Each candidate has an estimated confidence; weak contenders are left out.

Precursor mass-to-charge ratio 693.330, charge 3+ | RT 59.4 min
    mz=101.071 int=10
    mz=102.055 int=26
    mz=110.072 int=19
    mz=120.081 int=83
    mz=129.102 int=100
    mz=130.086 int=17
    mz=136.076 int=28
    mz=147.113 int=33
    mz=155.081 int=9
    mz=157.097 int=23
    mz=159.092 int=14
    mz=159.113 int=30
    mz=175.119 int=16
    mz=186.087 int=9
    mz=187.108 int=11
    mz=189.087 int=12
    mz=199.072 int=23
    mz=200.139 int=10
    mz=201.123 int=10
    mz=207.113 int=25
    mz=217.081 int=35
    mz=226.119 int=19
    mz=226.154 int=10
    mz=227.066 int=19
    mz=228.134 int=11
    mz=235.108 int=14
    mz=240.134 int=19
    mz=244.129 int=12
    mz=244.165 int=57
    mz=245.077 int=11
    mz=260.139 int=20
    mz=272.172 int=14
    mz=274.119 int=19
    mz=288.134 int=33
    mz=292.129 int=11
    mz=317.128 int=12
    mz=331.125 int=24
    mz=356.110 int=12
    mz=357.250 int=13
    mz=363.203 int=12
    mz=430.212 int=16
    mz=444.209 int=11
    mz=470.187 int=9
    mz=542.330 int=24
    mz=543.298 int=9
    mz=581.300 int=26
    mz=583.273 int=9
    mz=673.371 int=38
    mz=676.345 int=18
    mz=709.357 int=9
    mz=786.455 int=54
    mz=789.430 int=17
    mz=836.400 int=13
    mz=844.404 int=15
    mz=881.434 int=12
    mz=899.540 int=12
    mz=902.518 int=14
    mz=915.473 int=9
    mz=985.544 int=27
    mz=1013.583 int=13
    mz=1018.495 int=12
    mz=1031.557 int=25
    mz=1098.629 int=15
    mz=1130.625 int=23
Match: EDESSLSNVVHYLNN[+0.9840]GTAK (75%); else EDESSLSNVVHYLN[+0.9840]NGTAK (10%)
Organism: Drosophila melanogaster
What each peak is, assuming the first: {"a1": 102.055, "Imm-H": 110.072, "y1-H2O": 129.102, "y1-NH3": 130.086, "Imm-Y": 136.076, "y1": 147.113, "y2-H2O": 200.139, "y2-NH3": 201.123, "a2": 217.081, "b2-H2O": 227.066, "b2": 245.077, "b3-H2O": 356.110, "y13(2+)": 709.357, "y8": 881.434, "y9": 1018.495}

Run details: The sample analysed here came from Drosophila melanogaster. enzyme=trypsin. Peptides were fragmented with HCD and the spectra were recorded on Q Exactive.